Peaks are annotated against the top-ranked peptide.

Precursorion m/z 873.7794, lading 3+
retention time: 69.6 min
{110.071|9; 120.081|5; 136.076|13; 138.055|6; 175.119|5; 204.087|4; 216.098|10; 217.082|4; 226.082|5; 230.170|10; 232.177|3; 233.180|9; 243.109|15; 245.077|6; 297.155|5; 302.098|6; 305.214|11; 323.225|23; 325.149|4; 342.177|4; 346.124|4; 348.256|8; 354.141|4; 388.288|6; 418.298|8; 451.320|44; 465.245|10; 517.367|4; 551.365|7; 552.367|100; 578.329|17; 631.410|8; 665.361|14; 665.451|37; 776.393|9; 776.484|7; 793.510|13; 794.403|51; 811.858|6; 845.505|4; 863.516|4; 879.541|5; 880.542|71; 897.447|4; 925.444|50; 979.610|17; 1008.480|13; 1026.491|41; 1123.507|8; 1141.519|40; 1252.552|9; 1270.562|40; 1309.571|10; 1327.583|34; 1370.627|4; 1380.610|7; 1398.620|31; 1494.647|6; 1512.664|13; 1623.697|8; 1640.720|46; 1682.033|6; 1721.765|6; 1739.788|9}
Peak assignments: y2 at 552.367, y5 at 880.542, b4 at 794.403, b5 at 925.444, b12 at 1640.720, y1 at 451.320, b6 at 1026.491, b7 at 1141.519, b8 at 1270.562, y3 at 665.451, b9 at 1327.583, b10 at 1398.620, y6 at 979.610, b2 at 578.329, int(NQ) at 243.109, b3 at 665.361, b11 at 1512.664, b6-H2O at 1008.480, y4 at 793.510, tag ion at 305.214, b1 at 465.245, b9-H2O at 1309.571, int(SQ) at 216.098, b13 at 1739.788, b4-H2O at 776.393, b8-H2O at 1252.552, b12-NH3 at 1623.697, b7-H2O at 1123.507, b10-H2O at 1380.610, y4-NH3 at 776.484, b13-H2O at 1721.765, b11-H2O at 1494.647, int(DE) at 245.077, int(DEG) at 302.098, a10 at 1370.627, int(SE) at 217.082, y5-NH3 at 863.516, a5 at 897.447, int(NQV) at 342.177, int(TDE) at 346.124
Candidate: (+304.21)-C(+57.02)LSEMTDEGANQVSQITK(+304.21)
Reliability: 0.99
Also possible: n/a
Molecular formula: C96[13C]14H185N25[15N]4O39S2
Calculated monoisotopic mass: 2618.3177 Da
Error: -0.5 ppm
Cleavages seen: 17 of 17
Protein: Focadhesin (Focad, F1LU27)
Residues: 1556-1573
Measured neutral mass: 2618.316 Da
Order taken from the database: none

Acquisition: Taxonomy: Rattus norvegicus. The sample: material: hippocampus; time: aged (70 weeks old at start); tmt mix: ethanol gavage and water gavage rats; fraction: 20. The digesting enzyme was trypsin. The instrument in this experiment was Q Exactive HF.